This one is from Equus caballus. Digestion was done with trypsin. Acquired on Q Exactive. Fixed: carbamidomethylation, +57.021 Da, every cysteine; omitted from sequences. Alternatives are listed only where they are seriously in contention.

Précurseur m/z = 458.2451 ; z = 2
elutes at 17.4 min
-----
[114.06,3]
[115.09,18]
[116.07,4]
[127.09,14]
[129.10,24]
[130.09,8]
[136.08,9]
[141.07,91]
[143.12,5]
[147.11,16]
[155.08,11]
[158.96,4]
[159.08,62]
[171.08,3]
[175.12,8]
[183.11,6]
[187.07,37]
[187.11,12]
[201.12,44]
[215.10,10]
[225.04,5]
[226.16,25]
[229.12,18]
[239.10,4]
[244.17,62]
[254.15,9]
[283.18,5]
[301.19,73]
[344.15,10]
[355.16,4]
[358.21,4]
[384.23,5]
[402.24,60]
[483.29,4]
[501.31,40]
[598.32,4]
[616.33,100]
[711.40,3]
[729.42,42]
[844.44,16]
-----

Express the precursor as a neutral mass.
914.476 Da, the result of (m/z minus 1.00728) times 2.

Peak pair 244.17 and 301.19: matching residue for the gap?
Observed difference: 57.02. Matching residue: glycine (G). Residue mass: 57.02.

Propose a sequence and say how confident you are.
ADIDVTGPK [0.98]

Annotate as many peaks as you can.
{"internal GP-CO": 127.09, "y1-H2O": 129.10, "y1-NH3": 130.09, "y1": 147.11, "internal GP": 155.08, "a2": 159.08, "internal VT-H2O": 183.11, "b2": 187.07, "internal DV-CO": 187.11, "internal VT": 201.12, "internal DV": 215.10, "y2-H2O": 226.16, "internal DI": 229.12, "y2": 244.17, "y3-H2O": 283.18, "y3": 301.19, "internal DID": 344.15, "y4-H2O": 384.23, "y4": 402.24, "y5-H2O": 483.29, "y5": 501.31, "y6-H2O": 598.32, "y6": 616.33, "y7-H2O": 711.40, "y7": 729.42, "y8": 844.44}

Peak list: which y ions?
y1, y2, y3, y4, y5, y6, y7 and y8.